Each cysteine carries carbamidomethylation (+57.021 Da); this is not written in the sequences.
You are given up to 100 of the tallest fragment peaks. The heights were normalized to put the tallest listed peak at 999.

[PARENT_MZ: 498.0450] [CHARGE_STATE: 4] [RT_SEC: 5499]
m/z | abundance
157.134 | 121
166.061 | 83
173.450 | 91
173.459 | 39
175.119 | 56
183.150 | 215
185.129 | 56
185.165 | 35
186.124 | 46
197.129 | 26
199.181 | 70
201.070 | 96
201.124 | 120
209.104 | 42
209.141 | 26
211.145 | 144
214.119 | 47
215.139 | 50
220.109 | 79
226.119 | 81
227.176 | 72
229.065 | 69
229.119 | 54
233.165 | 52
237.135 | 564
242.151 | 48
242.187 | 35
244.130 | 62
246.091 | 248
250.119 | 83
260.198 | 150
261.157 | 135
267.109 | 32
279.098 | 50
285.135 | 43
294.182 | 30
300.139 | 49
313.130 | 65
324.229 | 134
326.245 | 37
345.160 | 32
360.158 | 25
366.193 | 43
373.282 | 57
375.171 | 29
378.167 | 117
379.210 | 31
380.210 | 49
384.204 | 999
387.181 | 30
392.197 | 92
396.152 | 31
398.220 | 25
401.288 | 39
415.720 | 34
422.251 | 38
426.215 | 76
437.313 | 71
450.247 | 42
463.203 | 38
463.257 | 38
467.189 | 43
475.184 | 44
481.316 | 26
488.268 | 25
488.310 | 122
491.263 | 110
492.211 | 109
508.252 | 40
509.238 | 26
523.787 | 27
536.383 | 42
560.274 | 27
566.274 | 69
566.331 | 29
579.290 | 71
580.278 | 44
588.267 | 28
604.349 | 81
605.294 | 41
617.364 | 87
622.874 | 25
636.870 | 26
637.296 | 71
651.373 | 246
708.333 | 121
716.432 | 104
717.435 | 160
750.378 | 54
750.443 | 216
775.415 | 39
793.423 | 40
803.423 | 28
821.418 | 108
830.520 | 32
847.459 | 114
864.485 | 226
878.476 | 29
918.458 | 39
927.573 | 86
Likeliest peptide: IAGIAHEELKPIIIVMNK (probable, 90%)
Modifications: none
Precursor error: +0.8 ppm
Matched intensity: 14%
Backbone bonds with an ion: 10 of 17
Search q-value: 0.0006
Residues whose order the peaks leave open: I1-A2, I4-E8, L9-K10, N17-K18
Interpreted peaks: 157.134 is a2+, 185.129 is b2+, 242.151 is b3+, 244.130 is y2-NH3+, 261.157 is y2+, 375.171 is y3-NH3+, 392.197 is y3+, 491.263 is y4+, 604.349 is y5+, 636.870 is b12++, 717.435 is y6+, 793.423 is a8+, 821.418 is b8+, 830.520 is y7+, 927.573 is y8+
Further peaks fit a co-eluting peptide: MNVYDIIK, charge 2, m/z 498.27; its peaks: 246.091 is b2+, 260.198 is y2+, 345.160 is b3+, 373.282 is y3+, 488.310 is y4+, 651.373 is y5+, 750.443 is y6+, 864.485 is y7+

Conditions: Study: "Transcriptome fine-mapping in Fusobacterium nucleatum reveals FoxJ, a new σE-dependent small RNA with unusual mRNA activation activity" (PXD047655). The sample is from Fusobacterium nucleatum subsp. nucleatum ATCC 23726. Sample conditions: strain: ATCC 23726; material: cells; genome: NZ_CP028109.1. Cleaved with trypsin. MS2 spectra: HCD, acquired on Orbitrap Fusion.